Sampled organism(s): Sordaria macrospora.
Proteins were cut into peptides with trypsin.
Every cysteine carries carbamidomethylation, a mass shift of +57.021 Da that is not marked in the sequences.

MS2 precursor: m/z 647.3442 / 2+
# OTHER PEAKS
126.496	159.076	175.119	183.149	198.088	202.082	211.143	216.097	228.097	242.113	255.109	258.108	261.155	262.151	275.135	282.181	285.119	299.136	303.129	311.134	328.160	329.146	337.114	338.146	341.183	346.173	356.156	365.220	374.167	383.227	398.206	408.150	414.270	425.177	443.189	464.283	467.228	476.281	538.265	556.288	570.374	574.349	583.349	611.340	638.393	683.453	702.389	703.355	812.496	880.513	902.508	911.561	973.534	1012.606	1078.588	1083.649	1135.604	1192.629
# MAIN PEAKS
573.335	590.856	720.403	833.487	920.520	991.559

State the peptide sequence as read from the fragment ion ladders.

The 2+ precursor ion, m/z 647.3442, has neutral mass 1292.674 Da.

y series, read from the C-terminus, starting from water plus a proton (19.018):
y1 175.119: +156.101 = R
y2 262.151: +87.032 = S
y4 476.281: +214.130 = perhaps L/I + T (order unknown)
y5 573.335: +97.054 = P
y6 720.403: +147.068 = F
y7 833.487: +113.084 = L/I
y8 920.520: +87.033 = S
y9 991.559: +71.039 = A
y10 1078.588: +87.029 = S
y11 1135.604: +57.016 = G
y12 1192.629: +57.025 = G
Spacing between the final y ion and MH+: 101.05 = T

b ladder, read from the N-terminal end, beginning with a proton (1.007):
b2 159.076: +158.069 = perhaps A + S, or G + T (order unknown)
b3 216.097: +57.021 = G
b4 303.129: +87.032 = S
b5 374.167: +71.038 = A

Partial sequence: TGGSASLFP[214.130]SR. Leu and Ile weigh the same, so both are written L.

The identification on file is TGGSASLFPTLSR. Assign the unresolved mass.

The gap of 214.130 is TL, calculated 214.132.
Total: 1292.672 Da calculated, 1292.674 Da from the precursor.

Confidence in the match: 0.99
Peak identities:
  720.403 y6
  573.335 y5
  920.520 y8
  833.487 y7
  991.559 y9
  159.076 b2
  216.097 b3
  356.156 b5-H2O
  285.119 b4-H2O
  1078.588 y10
  1135.604 y11
  303.129 b4
  443.189 b6-H2O
  175.119 y1
  374.167 b5
  198.088 b3-H2O
  262.151 y2
  902.508 y8-H2O
  275.135 a4
  702.389 y6-H2O
  476.281 y4
  202.082 GGS internal
  1192.629 y12
  346.173 a5